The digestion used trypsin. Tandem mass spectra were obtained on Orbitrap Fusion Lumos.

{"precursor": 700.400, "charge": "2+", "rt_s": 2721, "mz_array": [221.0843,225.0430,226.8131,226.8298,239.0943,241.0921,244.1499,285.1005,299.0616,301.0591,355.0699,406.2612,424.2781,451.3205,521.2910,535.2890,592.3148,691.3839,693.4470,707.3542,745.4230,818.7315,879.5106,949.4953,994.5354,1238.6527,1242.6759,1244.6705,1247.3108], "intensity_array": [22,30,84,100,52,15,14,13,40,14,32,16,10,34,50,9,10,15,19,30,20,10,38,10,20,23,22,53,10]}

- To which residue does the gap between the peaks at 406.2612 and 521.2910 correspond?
  Observed 115.0298, residue mass 115.0269, matched to asparagine (N) with deamidation.

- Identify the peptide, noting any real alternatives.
  (+304.21)-TN(+0.98)ADLEK(+304.21)
Confidence: 99%

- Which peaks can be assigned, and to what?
  - b1, 406.2612
- y1, 451.3205
- b2, 521.2910
- precursor-H2O 2+, 691.3839
- y3, 693.4470
- b4, 707.3542
- y5, 879.5106
- b6, 949.4953
- y6, 994.5354

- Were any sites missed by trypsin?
  No, none.